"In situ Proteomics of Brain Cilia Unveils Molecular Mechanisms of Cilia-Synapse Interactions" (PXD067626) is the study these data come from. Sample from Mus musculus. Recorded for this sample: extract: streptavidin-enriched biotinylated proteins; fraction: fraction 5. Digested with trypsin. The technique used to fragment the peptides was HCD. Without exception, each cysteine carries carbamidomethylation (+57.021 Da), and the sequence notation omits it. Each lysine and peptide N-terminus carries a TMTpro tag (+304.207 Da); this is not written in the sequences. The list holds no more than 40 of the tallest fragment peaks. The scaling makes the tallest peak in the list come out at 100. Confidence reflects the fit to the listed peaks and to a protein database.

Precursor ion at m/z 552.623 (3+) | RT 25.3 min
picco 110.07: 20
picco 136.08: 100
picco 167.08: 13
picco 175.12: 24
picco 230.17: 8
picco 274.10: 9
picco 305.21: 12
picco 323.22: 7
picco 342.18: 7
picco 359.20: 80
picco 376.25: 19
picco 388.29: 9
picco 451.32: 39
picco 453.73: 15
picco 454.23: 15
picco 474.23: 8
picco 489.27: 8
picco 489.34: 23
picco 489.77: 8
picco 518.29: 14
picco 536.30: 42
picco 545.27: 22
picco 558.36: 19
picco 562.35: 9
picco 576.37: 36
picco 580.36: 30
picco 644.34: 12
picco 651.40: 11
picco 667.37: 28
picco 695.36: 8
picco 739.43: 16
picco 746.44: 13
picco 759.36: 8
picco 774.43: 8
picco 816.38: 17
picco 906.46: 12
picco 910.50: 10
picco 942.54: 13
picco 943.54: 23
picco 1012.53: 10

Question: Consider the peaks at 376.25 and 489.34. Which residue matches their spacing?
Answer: The separation is 113.09, consistent with leucine or isoleucine (L/I) at residue mass 113.08.

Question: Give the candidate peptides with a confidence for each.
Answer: AISYTGDVADPSR
Assignment confidence: secure, 99%
Close rivals: none

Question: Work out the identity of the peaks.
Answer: 136.08 Imm-Y, 359.20 y3, 576.37 b3, 175.12 y1, 489.34 b2, 545.27 y5, 376.25 b1, 558.36 b3-H2O, 816.38 y8, 739.43 b4, 305.21 cleaved tag, 644.34 y6, 1012.53 b7, 274.10 int. TGD, 759.36 y7, 474.23 y4, 342.18 y3-NH3